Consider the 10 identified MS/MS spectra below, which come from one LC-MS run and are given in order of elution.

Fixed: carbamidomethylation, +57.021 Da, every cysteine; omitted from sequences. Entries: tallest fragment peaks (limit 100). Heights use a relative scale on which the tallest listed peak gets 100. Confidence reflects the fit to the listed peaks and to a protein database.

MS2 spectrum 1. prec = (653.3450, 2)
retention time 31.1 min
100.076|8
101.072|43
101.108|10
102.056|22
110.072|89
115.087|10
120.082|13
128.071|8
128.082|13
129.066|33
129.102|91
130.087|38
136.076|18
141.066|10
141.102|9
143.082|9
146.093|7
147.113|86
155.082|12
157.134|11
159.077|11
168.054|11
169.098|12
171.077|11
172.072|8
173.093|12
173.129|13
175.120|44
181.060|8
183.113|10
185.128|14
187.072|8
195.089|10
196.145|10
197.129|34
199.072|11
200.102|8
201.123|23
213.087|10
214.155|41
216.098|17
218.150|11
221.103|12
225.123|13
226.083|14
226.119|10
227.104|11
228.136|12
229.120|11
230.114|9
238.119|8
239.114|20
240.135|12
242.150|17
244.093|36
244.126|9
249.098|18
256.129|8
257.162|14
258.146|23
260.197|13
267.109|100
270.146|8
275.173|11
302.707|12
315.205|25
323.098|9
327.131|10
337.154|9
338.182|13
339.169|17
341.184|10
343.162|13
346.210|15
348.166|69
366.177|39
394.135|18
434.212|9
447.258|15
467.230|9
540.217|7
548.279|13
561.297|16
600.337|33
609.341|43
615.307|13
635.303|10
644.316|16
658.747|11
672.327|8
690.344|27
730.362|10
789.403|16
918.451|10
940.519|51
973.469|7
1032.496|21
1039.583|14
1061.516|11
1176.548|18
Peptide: HEVPATAPSTPAK
Confidence: 99%
Identified fragments: b2 267.11, y1-H2O 129.10, Imm-H 110.07, y1 147.11, b3-H2O 348.17, y10 940.52, b3 366.18, y1-NH3 130.09, y6 600.34, y3 315.21, y2-NH3 201.12, Imm-E 102.06, a2 239.11, b2-H2O 249.10, y11 1039.58, a3 338.18, y2 218.15, internal PATA 341.18, Imm-K 101.11, b6 635.30, internal APS-H2O 238.12, internal APS 256.13, internal PAT 270.15, b10-H2O 973.47

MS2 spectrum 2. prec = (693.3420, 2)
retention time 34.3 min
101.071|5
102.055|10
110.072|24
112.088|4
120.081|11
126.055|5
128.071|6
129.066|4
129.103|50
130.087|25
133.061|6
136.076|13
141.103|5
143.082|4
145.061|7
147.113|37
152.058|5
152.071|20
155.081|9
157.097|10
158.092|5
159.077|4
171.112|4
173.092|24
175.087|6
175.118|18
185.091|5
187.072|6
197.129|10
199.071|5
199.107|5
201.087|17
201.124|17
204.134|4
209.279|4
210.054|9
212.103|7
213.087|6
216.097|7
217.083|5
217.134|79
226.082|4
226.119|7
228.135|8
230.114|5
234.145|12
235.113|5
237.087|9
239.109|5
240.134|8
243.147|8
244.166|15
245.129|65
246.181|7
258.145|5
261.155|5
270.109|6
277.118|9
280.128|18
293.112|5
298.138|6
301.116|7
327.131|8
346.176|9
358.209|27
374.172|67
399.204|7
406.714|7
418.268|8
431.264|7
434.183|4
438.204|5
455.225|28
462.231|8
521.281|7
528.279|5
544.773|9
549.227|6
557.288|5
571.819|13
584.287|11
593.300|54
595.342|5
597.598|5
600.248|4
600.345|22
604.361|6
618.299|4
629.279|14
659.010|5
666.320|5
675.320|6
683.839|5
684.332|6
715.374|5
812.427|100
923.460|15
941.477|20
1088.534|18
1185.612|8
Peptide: EAPFEPDNKPNK
Confidence: 99%
Identified fragments: y7 812.43, internal PFE 374.17, y10^2 593.30, y1-H2O 129.10, y1 147.11, internal PDNK 455.23, y3 358.21, y1-NH3 130.09, a2 173.09, y5 600.35, y8 941.48, b3-H2O 280.13, y9 1088.53, b2 201.09, y8-H2O 923.46, Imm-F 120.08, y10-H2O^2 584.29, a1 102.06, y9^2 544.77, y8-H2O^2 462.23, internal PDN 327.13, y2-H2O 243.15, y7^2 406.71, b3 298.14, p-H2O^2 684.33, y6 715.37, internal PDNKPN 666.32, y2 261.16

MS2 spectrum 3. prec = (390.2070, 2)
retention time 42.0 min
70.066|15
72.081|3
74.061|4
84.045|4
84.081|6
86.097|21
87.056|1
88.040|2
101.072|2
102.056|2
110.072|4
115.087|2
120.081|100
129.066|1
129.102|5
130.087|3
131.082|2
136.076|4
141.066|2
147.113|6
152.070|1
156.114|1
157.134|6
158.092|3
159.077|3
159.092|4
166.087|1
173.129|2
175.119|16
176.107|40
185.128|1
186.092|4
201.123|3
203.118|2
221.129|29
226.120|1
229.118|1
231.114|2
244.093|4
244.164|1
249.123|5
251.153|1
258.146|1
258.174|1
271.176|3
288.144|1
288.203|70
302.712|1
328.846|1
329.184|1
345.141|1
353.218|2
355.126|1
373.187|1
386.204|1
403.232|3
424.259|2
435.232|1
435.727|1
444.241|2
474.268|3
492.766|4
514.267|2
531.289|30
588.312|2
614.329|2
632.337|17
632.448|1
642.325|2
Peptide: FTGADIR
Confidence: 99%
Identified fragments: Imm-F 120.08, y2 288.20, y5 531.29, a2 221.13, Imm-L/I 86.10, y6 632.34, y1 175.12, b2 249.12, Imm-T 74.06, internal GAD 244.09, y1-NH3 158.09, y2-NH3 271.18, y3 403.23, internal DI-CO 201.12, y4 474.27, internal TG 159.08, b2-H2O 231.11, internal GA-CO 101.07, y6-H2O 614.33, internal TG-CO 131.08, y5-NH3 514.27, internal TG-H2O 141.07, Imm-D 88.04, internal TGAD 345.14, internal GA 129.07, y3-NH3 386.20, internal DI 229.12

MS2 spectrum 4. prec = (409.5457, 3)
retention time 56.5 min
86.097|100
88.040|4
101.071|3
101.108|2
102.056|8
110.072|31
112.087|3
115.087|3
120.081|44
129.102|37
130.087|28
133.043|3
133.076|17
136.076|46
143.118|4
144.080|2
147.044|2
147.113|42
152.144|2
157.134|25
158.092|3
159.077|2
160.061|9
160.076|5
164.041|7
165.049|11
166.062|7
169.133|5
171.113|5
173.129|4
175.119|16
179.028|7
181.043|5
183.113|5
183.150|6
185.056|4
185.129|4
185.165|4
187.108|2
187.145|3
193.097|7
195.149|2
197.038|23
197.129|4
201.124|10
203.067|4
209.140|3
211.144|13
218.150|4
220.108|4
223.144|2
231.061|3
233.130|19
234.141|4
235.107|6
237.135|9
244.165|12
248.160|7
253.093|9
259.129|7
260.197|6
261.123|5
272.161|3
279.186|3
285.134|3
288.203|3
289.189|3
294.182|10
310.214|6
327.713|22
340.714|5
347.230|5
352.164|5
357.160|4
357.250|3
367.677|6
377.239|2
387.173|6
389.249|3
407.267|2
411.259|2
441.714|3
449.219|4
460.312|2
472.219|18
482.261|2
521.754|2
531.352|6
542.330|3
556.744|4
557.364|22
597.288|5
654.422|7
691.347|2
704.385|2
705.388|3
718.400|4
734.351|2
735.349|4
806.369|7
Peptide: AIVHDLECAAK
Confidence: 99%
Identified fragments: Imm-L/I 86.10, y1 147.11, y1-H2O 129.10, Imm-H 110.07, y1-NH3 130.09, a2 157.13, y8^2 472.22, y2-NH3 201.12, Imm-E 102.06, y7 806.37, internal VHD 352.16, y2 218.15, b2 185.13, y4 449.22, Imm-D 88.04, y3-NH3 272.16, Imm-C(cam) 133.04, y3 289.19, y6 691.35, Imm-K 101.11, y9^2 521.75

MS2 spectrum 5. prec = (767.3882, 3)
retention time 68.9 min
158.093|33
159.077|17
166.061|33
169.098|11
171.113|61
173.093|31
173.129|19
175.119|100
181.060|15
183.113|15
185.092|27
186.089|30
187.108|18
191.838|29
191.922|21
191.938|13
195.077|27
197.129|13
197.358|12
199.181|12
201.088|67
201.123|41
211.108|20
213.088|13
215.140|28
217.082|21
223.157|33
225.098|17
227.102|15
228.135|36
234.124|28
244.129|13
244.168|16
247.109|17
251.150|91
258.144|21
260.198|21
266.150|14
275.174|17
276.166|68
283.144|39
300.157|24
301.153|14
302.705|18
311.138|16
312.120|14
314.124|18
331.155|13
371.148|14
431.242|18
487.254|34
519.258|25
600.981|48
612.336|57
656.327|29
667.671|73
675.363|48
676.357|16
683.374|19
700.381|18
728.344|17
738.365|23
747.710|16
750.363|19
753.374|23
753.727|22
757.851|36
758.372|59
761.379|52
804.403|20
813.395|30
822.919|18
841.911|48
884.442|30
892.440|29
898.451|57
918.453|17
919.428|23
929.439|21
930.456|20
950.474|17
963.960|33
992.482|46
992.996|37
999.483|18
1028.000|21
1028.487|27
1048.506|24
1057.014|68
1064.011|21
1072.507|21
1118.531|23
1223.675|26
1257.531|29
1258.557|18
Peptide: AVEAEREQLREANEGLMQAR
Confidence: 99%
Identified fragments: y1 175.12, y17^3 667.67, y18-NH3^2 1057.01, b2 171.11, b16^2 898.45, p-H2O^3 761.38, y6 675.36, b15^2 841.91, y17-NH3^2 992.48, y1-NH3 158.09, b17^2 963.96, b14^2 813.40, b6 656.33, y15-NH3^2 892.44, b3 300.16, y10 1118.53, b18^2 1028.00, y7 804.40, y14^2 822.92, y8 918.45

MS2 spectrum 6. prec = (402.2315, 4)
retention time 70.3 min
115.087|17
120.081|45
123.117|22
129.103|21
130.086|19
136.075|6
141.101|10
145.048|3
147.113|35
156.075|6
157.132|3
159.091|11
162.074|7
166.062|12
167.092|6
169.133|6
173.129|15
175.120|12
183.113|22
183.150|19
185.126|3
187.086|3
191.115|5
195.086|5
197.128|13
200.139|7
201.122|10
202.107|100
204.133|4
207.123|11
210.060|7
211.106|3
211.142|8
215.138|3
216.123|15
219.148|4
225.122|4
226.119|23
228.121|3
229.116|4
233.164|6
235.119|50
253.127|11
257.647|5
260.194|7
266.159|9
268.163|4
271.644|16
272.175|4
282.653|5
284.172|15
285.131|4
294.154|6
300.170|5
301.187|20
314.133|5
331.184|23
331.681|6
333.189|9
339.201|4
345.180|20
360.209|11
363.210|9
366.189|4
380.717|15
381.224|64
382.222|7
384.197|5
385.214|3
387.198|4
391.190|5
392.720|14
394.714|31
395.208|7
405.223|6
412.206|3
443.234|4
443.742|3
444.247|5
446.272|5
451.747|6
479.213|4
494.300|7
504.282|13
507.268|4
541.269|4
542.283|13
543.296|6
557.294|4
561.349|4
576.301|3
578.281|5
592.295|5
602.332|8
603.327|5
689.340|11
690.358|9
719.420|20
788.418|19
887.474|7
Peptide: VPLGHHFVPQIPHK
Confidence: 99%
Identified fragments: y3 381.22, Imm-F 120.08, y1 147.11, b7^2 394.71, y1-H2O 129.10, y6 719.42, b7 788.42, y1-NH3 130.09, y2 284.17, b2 197.13, internal PLGHH 542.28, y6^2 360.21, y2-H2O 266.16, y4 494.30, b8 887.47, a2 169.13, internal PLGH 405.22, y9-NH3^2 543.30, b8^2 444.25, y3^2 191.12, internal PQI 339.20, internal GHHF 479.21, internal PLG 268.16

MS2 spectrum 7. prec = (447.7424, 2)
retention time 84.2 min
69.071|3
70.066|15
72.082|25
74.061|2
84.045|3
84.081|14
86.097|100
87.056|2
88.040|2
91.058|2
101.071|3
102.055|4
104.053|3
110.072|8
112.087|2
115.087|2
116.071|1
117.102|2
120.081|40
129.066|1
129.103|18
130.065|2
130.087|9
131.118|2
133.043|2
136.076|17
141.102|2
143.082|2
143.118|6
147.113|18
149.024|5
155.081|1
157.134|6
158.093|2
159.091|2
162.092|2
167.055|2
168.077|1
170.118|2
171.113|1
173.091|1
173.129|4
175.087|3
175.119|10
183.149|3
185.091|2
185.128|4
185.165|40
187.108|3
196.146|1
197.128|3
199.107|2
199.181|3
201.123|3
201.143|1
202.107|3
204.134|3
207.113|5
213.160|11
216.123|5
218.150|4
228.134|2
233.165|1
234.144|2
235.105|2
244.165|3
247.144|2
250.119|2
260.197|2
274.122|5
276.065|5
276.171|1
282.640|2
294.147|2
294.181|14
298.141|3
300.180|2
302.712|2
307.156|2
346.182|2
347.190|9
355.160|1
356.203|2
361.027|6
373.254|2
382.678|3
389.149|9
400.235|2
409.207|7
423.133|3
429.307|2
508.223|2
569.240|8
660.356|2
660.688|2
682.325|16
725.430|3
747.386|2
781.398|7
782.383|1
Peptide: IVLCDFK
Confidence: 99%
Identified fragments: Imm-L/I 86.10, Imm-F 120.08, a2 185.17, Imm-V 72.08, y1-H2O 129.10, y1 147.11, y5 682.33, y2 294.18, Imm-K-NH3 84.08, b2 213.16, internal LCD 389.15, y1-NH3 130.09, y4 569.24, y6 781.40, y3 409.21, internal CD 276.07, internal LC 274.12, internal CDF 423.13, Imm-C(cam) 133.04, Imm-D 88.04, y2-H2O 276.17

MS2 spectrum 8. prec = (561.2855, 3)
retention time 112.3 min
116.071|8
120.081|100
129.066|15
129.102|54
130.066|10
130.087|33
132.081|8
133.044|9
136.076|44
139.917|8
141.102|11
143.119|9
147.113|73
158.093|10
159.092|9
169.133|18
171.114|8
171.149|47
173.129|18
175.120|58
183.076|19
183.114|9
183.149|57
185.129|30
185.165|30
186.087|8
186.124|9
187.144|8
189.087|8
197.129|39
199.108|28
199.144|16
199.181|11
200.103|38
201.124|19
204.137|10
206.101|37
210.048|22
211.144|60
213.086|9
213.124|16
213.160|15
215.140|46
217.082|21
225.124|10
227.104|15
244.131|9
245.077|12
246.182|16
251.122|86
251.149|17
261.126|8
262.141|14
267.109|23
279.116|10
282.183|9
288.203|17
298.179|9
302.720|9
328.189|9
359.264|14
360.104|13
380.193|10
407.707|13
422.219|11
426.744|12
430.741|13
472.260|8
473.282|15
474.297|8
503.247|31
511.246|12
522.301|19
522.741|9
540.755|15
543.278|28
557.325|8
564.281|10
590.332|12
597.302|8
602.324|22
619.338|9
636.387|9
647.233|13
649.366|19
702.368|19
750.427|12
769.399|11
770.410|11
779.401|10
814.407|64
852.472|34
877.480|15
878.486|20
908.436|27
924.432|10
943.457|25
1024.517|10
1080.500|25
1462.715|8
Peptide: MFPLIHEPDEGLQR
Confidence: 99%
Identified fragments: Imm-F 120.08, a2 251.12, y7 814.41, y1 175.12, b9 1080.50, y8 943.46, y5 602.32, y12^2 702.37, y4 473.28, b9^2 540.76, y7^2 407.71, internal PLIHE 590.33, b2 279.12, internal IHE 380.19, y1-NH3 158.09, y10^2 597.30

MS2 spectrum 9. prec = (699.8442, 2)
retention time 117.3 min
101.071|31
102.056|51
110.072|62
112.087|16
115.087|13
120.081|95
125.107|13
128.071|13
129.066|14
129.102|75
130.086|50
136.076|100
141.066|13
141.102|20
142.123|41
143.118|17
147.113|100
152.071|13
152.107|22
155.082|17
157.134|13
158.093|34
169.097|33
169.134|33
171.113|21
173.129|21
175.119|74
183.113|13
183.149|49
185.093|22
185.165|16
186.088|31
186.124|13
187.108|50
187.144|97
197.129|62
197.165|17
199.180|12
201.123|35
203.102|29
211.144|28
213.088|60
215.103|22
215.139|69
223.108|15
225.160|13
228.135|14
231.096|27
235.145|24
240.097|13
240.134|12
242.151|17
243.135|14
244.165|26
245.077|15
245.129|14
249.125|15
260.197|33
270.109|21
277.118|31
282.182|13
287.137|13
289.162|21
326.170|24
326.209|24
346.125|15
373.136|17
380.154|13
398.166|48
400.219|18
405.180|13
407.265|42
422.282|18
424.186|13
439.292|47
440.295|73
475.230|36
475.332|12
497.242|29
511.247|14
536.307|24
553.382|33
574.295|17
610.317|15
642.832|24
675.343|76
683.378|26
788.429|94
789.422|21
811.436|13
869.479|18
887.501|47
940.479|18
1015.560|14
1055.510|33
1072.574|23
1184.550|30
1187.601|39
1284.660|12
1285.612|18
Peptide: LTEDEQFEFLK
Confidence: 99%
Identified fragments: y1 147.11, a2 187.14, Imm-F 120.08, y1-H2O 129.10, b2 215.14, b2-H2O 197.13, Imm-E 102.06, y1-NH3 130.09, y3 407.27, y8 1055.51, y2 260.20, Imm-Q 101.07, y9 1184.55, y5 683.38, b3-H2O 326.17, y4 536.31, y7 940.48, internal DEQ 373.14, internal TED 346.13, y6 811.44, internal EQF 405.18, internal FEF 424.19

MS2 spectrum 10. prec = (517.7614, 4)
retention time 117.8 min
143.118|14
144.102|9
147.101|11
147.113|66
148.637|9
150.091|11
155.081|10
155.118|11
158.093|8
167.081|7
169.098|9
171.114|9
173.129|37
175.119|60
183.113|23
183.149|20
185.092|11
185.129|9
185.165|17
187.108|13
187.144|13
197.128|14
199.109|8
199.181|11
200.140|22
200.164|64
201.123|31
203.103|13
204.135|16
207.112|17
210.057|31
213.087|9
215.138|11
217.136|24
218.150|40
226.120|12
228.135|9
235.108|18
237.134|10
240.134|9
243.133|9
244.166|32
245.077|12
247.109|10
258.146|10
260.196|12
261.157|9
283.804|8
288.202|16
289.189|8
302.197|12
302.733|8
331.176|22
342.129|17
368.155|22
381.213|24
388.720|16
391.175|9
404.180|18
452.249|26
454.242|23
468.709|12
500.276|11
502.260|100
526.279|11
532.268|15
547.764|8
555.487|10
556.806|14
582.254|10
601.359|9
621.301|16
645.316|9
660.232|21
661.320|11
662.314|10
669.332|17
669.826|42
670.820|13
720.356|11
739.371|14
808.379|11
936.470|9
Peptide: TEHVDM[Oxidation]NLLRDYIAYAK
Confidence: 99%
Identified fragments: y1 147.11, y2 218.15, y2-NH3 201.12, y4 452.25, y3 381.21, y2-H2O 200.14, b3 368.16, y9^2 556.81, b11^2 670.82, a2 203.10, y8^2 500.28, b11-NH3^2 662.31, b5 582.25, b2-H2O 213.09

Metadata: Species listed for the study: Caenorhabditis elegans and Homo sapiens. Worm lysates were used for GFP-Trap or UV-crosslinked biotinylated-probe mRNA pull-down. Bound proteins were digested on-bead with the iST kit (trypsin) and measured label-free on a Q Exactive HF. Proteolysis: trypsin. Fragmentation was carried out by HCD, with Q Exactive HF as the instrument.